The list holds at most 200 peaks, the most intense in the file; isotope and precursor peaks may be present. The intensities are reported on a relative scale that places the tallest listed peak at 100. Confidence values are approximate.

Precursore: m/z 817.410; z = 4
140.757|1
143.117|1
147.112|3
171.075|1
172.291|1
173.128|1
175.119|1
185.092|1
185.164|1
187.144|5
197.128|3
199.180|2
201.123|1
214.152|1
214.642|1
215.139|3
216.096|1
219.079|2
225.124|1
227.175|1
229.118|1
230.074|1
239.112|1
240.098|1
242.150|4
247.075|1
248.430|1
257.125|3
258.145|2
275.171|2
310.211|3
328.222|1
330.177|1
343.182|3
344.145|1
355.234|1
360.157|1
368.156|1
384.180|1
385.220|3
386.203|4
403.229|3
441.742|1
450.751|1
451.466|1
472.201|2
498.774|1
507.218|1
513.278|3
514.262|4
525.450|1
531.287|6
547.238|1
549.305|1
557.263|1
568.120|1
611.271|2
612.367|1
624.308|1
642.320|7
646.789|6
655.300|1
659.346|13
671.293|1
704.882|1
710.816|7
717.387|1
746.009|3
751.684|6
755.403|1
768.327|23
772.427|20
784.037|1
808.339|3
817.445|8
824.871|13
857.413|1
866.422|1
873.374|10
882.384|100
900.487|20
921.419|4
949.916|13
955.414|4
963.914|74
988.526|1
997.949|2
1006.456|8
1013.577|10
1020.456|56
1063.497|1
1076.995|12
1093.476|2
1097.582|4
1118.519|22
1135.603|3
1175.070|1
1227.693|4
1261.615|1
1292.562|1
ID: DMLSHSHIGDQAQDLDYLITLQLQQQQK
Confidence: very high
Formula: C140H224N40O48S
Theoretical neutral mass: 3265.6037 Da
Share of listed intensity explained: 87%
Bonds covered: 22 of 27
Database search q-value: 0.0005
Peaks accounted for: 147.112 y1, 173.128 internal-LS-CO, 187.144 internal-IT-CO, 197.128 internal-IT-H2O, 199.180 internal-LI-CO, 201.123 internal-LS, 214.152 internal-LQ-CO, 215.139 internal-IT, 219.079 a2, 227.175 internal-LI, 229.118 internal-DL, 242.150 internal-LQ, 247.075 b2, 257.125 internal-QQ, 258.145 y2-NH3, 275.171 y2, 310.211 internal-LIT-H2O, 328.222 internal-LIT, 330.177 y5^2, 344.145 internal-DLD, 355.234 internal-LQL, 360.157 b3, 385.220 y3-H2O, 386.203 y3-NH3, 403.229 y3, 450.751 y7^2, 472.201 internal-QDLD, 498.774 y8-NH3^2, 513.278 y4-H2O, 514.262 y4-NH3, 531.287 y4, 547.238 b10^2, 549.305 y9-NH3^2, 611.271 b11^2, 642.320 y5-NH3, 646.789 b12^2, 659.346 y5, 710.816 b13^2, 755.403 y6-NH3, 768.327 b14^2, 772.427 y6, 808.339 b7, 824.871 b15^2, 873.374 b16-H2O^2, 882.384 b16^2, 900.487 y7, 921.419 b8, 955.414 b17-NH3^2, 963.914 b17^2, 1013.577 y8, 1020.456 b18^2, 1076.995 b19^2, 1093.476 b10, 1097.582 y9-NH3, 1118.519 b20-H2O^2, 1175.070 b21-H2O^2, 1227.693 y10, 1292.562 b12

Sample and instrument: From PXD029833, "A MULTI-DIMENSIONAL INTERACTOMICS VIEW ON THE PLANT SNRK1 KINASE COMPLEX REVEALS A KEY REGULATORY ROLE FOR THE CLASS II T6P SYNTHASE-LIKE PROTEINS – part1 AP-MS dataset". Species: Arabidopsis thaliana. Digestion: trypsin.